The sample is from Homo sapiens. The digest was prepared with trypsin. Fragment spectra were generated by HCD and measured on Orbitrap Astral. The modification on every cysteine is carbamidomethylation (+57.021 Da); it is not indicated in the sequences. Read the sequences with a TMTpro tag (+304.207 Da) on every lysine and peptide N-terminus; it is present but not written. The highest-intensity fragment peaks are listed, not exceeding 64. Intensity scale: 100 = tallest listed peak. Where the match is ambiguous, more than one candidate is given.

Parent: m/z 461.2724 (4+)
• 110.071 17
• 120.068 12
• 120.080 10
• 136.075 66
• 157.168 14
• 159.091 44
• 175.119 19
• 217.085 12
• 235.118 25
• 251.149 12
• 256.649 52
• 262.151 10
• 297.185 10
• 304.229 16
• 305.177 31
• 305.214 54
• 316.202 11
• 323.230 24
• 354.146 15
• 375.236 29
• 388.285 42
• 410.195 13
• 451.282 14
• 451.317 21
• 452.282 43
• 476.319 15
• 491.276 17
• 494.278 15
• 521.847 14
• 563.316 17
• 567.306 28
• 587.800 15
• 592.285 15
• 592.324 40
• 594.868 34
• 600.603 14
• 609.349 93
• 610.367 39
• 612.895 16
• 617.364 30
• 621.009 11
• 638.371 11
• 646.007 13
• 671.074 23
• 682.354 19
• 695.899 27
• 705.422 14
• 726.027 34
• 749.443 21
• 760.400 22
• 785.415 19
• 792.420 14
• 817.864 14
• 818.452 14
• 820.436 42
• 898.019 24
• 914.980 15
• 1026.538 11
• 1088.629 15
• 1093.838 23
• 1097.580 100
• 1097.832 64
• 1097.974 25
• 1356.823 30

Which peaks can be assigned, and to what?
175.119 -> y1 +R, 262.151 -> y2 +S, 375.236 -> y3 +L, 256.649 -> y4(2+) +H, 609.349 -> y5 +P, 305.177 -> y5(2+), 695.899 -> y8(2+) +WYK, 452.282 -> b1 +F, 638.371 -> b2 +W, 617.364 -> b4(2+) +YK, 494.278 -> y4-H2O, 592.324 -> y5-NH3, 610.367 -> a2, 110.071 -> imm. H, 120.080 -> imm. F, 136.075 -> imm. Y, 159.091 -> imm. W, 305.214 -> cleaved tag

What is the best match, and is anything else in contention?
FWYKPHLSR [0.99]

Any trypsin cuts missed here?
There are none.

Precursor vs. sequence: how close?
Compared with the calculated m/z (461.2722), the error amounts to +0.4 ppm.

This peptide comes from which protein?
Tensin-2 (TNS2, Q63HR2), residues 1139 to 1147.